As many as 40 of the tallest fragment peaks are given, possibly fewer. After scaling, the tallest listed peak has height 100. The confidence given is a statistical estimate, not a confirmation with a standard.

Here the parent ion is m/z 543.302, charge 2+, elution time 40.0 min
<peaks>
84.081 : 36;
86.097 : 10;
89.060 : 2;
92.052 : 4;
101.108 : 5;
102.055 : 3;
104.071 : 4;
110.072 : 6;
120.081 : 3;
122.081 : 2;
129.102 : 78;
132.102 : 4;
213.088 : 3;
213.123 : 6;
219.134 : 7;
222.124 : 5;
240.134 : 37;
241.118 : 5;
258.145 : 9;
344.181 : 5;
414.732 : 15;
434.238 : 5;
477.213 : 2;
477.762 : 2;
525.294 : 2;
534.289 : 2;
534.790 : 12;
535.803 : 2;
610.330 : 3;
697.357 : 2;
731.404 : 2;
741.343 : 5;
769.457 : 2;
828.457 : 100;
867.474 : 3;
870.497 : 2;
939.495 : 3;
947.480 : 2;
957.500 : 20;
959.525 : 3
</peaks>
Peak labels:
132.102  y1
219.134  y2
731.404  y6
828.457  y7
414.732  y7^2+
957.500  y8
258.145  b2
867.474  b7
434.238  b7^2+
939.495  y8-18
240.134  b2-18
241.118  b2-17
101.108  a1
534.790  p-17^2+
610.330  PNRLE internal
84.081  K-17 immonium
86.097  L/I immonium
102.055  E immonium
Candidates, best first:
1) KEPNRLESL	0.99
Modifications: none; Bonds covered: 5 of 8; From protein: Kinetochore protein NDC80 homolog (NDC80, O14777); Protein's organism: Homo sapiens; Neutral mass: 1084.589 Da; Stretches of unproven order: N4-E7

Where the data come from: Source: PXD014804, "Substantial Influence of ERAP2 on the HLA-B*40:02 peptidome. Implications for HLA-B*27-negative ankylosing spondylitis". The sample comes from Homo sapiens. Recorded for this sample: strain: HMy2.C1R transfected with HLA-B*40:02; material: B lymphoblastoid cells; extract: HLA class I-bound peptides (W6/32 immunoaffinity, acid elution). Keep in mind that nobody digested this sample with a protease before measuring it. Run on Q Exactive, fragmented with HCD.